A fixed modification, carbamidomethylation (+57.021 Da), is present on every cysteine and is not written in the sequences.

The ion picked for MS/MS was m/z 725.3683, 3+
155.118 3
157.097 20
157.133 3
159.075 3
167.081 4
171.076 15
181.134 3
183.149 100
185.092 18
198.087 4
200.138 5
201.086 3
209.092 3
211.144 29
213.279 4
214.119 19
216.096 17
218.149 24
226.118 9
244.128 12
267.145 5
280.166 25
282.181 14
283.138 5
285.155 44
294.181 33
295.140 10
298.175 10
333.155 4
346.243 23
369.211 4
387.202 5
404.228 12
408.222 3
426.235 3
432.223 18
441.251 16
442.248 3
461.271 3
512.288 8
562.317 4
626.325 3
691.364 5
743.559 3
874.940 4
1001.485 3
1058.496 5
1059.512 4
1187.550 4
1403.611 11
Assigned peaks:
198.087: b3-H2O
200.138: y2-H2O
216.096: b3
218.149: y2
295.140: b4-H2O
346.243: y3
408.222: b5-H2O
426.235: b5
461.271: y4
562.317: y5
626.325: b7
691.364: y6
874.940: y16²⁺
Best candidate: GASPIAESDGRITIDETDKAK - fairly high
Modifications: none
Formula: C90H152N26O36
Explained intensity: 18%
Bond coverage: 8 of 20
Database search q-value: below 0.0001

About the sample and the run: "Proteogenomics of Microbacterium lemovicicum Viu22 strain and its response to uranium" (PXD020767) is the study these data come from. The sample derives from Microbacterium sp. LEw-1055. Conditions of this sample: strain: Viu22. Proteolysis: trypsin. Tandem mass spectra were obtained on Q Exactive HF.